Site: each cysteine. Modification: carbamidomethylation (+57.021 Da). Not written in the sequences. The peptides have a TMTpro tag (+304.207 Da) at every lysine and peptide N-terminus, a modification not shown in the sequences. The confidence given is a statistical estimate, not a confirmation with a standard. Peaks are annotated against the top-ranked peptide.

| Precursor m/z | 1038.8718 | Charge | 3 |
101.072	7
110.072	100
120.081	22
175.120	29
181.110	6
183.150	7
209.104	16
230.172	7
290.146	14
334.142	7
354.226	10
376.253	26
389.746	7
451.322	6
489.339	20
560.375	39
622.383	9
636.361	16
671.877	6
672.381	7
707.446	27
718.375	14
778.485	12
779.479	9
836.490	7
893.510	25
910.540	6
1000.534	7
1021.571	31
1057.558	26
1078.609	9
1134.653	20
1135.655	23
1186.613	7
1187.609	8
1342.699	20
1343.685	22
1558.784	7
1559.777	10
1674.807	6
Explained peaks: 175.120 = y1 +R, 290.146 = y2 +D, 718.375 = y6, 1057.558 = y9 +PLE, 1186.613 = y10 +E, 1342.699 = y12 +GV, 1558.784 = y14 +TD, 376.253 = b1 +A, 489.339 = b2 +I, 560.375 = b3 +A, 707.446 = b4 +F, 778.485 = b5 +A, 893.510 = b6 +D, 1021.571 = b7 +Q, 1134.653 = b8 +L, 636.361 = b9²⁺ +H, 671.877 = b10²⁺ +A, 181.110 = int. HA-CO, 209.104 = int. HA, 334.142 = int. FAD, 101.072 = imm. Q, 110.072 = imm. H, 120.081 = imm. F, 672.381 = b10²⁺ 13C, 1135.655 = b8 13C, 1187.609 = y10 13C, 1559.777 = y14 13C
Top candidate: AIAFADQLHAVDTDGVEPLESVLEDR
Reliability: 0.99
Lower-ranked matches: none
Formula: C130[13C]7H217N33[15N]2O47; Precursor error: +3.0 ppm; Bond coverage: 17 of 25; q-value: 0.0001; Protein's organism: Mus musculus; Neutral mass: 3113.594 Da

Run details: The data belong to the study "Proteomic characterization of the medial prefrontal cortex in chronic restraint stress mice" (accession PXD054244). Sample source (organism): Mus musculus. Recorded for this sample: material: medial prefrontal cortex. enzyme=trypsin. Which instrument? Orbitrap Fusion Lumos.